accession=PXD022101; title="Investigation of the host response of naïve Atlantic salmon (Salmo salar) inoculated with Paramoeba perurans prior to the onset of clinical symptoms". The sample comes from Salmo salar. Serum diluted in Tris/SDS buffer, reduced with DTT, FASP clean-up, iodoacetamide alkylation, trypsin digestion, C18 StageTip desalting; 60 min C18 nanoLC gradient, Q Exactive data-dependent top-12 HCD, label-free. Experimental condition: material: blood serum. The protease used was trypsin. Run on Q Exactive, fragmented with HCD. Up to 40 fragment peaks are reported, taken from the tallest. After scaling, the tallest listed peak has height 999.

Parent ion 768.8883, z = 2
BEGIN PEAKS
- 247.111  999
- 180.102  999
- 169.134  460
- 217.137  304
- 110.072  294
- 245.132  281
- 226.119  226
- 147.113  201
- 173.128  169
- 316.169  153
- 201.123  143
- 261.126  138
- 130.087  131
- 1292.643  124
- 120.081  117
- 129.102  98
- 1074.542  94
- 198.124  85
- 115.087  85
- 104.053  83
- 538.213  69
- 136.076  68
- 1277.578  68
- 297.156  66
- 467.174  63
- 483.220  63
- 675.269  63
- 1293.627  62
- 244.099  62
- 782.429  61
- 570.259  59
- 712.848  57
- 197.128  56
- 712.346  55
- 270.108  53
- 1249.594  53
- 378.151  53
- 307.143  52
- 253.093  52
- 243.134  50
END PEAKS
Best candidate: LMAFYETISQAIK with a sodium ion in place of a proton (+21.982 Da); the site is not settled (prob. 90%)
From protein: Apolipoprotein A-I (APOA1, B5XBH3)
Fragment matches:
y1 147.113
y9 1074.542
y11 1292.643
y12^2 712.346
b2 245.132
b3 316.169
b11 1277.578
y1-H2O 129.102
y1-NH3 130.087
a2 217.137
a11 1249.594
M immonium 104.053
F immonium 120.081
Y immonium 136.076
y12^2+i 712.848